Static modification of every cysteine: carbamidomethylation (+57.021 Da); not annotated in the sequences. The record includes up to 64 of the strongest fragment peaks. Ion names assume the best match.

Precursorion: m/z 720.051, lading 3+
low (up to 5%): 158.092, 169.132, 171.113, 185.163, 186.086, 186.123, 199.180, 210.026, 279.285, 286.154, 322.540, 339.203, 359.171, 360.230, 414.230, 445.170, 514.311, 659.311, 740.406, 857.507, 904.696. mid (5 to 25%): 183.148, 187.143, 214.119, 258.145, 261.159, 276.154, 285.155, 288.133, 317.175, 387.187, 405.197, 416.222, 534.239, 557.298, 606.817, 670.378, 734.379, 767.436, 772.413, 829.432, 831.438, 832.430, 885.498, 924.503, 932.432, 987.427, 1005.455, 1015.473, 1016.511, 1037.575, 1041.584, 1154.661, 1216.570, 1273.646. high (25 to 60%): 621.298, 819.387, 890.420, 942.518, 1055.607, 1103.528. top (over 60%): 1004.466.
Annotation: 276.154 = y_2, 405.197 = y_3, 534.239 = y_4, 819.387 = y_6, 890.420 = y_7, 1004.466 = y_8, 1103.528 = y_9, 1273.646 = y_11, 186.123 = b_2, 414.230 = b_4, 258.145 = b_5++, 772.413 = b_8, 885.498 = b_9, 942.518 = b_10, 1055.607 = b_11, 1154.661 = b_12, 670.378 = b_14++, 387.187 = y_3-H2O, 987.427 = y_8-NH3, 924.503 = b_10-H2O, 857.507 = a_9, 158.092 = internal-NA-CO, 171.113 = internal-GL, 186.086 = internal-NA, 214.119 = internal-VN, 285.155 = internal-VNA, 286.154 = internal-VW, 445.170 = internal-WEE
Putative peptide: GKDLTSGLLGLVNAVWEEEK, 99%
Mods: none; Formula: C96H156N24O32; Intensity explained: 69%; Bonds covered: 13 of 19; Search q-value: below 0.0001; Protein: Nap family protein (SMACR_02618, A0A8S9A0E1); Observed mass: 2157.131 Da; Order not fixed by the main ion series: G1-K2, D3-L4, S6-L8, V15-W16, E19-K20

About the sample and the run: Derived from Sordaria macrospora. Experimental condition: strain: R19027 (wild type); genotype: wild type; genome: PRJNA391581; material: mycelium; time: 7 days; medium: BMM liquid medium; method: trypsin digestion, pH 8. Cleaved with trypsin.